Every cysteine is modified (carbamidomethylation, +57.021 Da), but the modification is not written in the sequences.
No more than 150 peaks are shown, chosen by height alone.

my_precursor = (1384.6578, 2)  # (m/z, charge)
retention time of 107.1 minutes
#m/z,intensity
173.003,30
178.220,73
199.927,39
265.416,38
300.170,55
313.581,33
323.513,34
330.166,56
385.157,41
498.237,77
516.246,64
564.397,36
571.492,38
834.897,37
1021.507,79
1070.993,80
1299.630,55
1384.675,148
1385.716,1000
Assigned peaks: y10 = 1021.507, y12 +YD = 1299.630, b2 +LW = 300.170, b4 +SE = 516.246, b4-H2O = 498.237, int(SEI) = 330.166
Potential peptides:
1) LWSEIPSEIAIDDYDSSGASKDEIK 0.60

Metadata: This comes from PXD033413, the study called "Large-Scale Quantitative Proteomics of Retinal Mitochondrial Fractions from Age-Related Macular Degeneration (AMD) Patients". Taxon: Homo sapiens. Recorded for this sample: material: retinal pigment epithelium, organelle-enriched fraction; clinical group: early AMD (Minnesota Grading System stage 2). The sample was digested using trypsin. Acquired on Orbitrap Fusion Lumos.